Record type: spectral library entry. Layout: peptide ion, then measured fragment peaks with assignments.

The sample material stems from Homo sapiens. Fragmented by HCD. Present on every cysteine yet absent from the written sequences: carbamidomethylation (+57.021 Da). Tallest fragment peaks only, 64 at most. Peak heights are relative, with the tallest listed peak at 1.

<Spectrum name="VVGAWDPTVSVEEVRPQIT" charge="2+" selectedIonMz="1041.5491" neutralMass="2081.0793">
<mz>136.076 159.092 171.149 181.098 187.087 199.108 199.144 226.119 228.135 236.745 256.165 258.124 280.166 285.087 298.177 299.208 302.114 312.208 314.135 315.145 327.202 339.205 367.198 373.150 386.221 414.215 430.171 442.233 458.262 485.290 501.249 513.285 529.239 536.083 547.010 614.361 628.309 713.431 842.474 971.515 972.532 997.534 1070.585 1071.603 1092.551 1095.492 1157.616 1172.945 1256.681 1257.708 1357.728 1358.753 1392.799 1393.798 1411.779 1436.764 1437.792 1454.785 1544.403 1550.224 1569.812 1755.890 1756.922 1803.257</mz>
<intensity>0.027 0.155 0.135 0.042 0.033 0.045 0.108 0.046 0.057 0.029 0.321 0.025 0.062 0.065 0.053 0.125 0.166 0.031 0.025 0.079 0.156 0.039 0.041 0.064 0.044 0.039 0.192 0.028 0.047 0.059 0.029 0.060 0.112 0.020 0.020 0.101 0.085 0.091 0.089 0.160 0.043 0.071 0.094 0.037 0.027 0.021 0.504 0.020 0.116 0.045 0.086 0.062 0.029 0.030 0.027 0.066 0.042 1.000 0.027 0.026 0.208 0.070 0.045 0.020</intensity>
<label>"" "immonium W" "a2" "int. PT-H2O" "" "int. PT" "b2" "int. PQ" "int. VGA" "" "b3" "int. AW" "int. PTV-H2O" "" "int. PTV" "a4" "int. WD" "" "int. DPT" "int. GAW" "b4" "int. PQI" "" "int. AWD" "" "int. VGAW" "int. GAWD" "" "y4" "a5" "" "b5" "" "" "" "y5" "b6" "y6" "y7" "y8" "" "" "y9" "" "" "" "y10" "" "y11" "" "y12" "" "" "" "" "y13-H2O" "" "y13" "" "" "y14" "y15" "" ""</label>
</Spectrum>
How sure: confident